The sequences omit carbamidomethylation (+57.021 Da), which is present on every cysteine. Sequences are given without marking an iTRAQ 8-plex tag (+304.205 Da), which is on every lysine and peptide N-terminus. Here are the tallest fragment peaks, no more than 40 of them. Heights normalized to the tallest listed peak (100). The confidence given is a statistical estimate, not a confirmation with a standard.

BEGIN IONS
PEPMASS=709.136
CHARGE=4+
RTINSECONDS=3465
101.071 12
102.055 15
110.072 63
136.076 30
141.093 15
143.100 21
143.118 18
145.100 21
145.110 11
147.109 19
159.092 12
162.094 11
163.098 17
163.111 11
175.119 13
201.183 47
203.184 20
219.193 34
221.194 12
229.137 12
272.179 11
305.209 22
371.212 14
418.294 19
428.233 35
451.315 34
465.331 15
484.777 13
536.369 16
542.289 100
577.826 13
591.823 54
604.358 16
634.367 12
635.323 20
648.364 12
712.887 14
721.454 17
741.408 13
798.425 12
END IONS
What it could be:
1) LGEHNIEVLEGNEQFINAAK [very likely, 90%]
Modified residues: only the fixed ones
Formula: C111[13C]14H201N33[15N]2O39
Theoretical neutral mass: 2832.5231 Da
Share of listed intensity explained: 29%
Bond coverage: 6 of 19
Precursor neutral mass: 2832.515 Da
Order taken from the database: G2-E3, E7-A19
Fragment ions:
ion	m/z
y1	451.315
b1	418.294
b3	604.358
b4	741.408
b4++	371.212
b5++	428.233
b6++	484.777
imm(Q)	101.071
imm(E)	102.055
imm(H)	110.072
cleaved tag	305.209

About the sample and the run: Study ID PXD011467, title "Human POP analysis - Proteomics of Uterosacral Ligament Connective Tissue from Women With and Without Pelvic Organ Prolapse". Species of origin: Homo sapiens. Sample conditions: material: uterosacral ligament connective tissue. Proteolysis: trypsin. Data acquired on Q Exactive.